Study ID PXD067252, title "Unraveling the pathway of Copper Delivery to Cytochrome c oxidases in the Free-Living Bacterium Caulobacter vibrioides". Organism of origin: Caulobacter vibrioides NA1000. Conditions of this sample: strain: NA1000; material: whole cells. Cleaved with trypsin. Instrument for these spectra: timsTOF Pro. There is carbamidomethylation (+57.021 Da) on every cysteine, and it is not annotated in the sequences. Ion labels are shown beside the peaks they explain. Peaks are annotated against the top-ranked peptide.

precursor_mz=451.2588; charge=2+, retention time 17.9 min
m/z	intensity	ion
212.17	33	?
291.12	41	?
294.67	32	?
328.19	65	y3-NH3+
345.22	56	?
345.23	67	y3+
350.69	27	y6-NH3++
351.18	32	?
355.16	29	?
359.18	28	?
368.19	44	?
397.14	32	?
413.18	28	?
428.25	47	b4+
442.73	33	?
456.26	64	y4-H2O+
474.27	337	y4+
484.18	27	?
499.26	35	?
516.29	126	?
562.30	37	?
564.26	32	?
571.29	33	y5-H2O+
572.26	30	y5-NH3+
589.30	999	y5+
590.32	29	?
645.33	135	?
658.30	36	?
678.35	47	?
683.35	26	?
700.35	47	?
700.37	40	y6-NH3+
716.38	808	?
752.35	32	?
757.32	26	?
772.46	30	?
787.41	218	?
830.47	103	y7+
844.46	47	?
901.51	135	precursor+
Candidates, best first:
1. ALKDEIGR (prob. 0.95)
Formula: C38H68N12O13 | Calculated monoisotopic mass: 900.5029 Da | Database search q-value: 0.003 | Protein: Conserved coiled-coil domain protein (CCNA_03397, A0A0H3CBH5) | Protein positions: 58-65 | Termini: one end was not made by the enzyme | Stretches of unproven order: L2-K3, I6-R8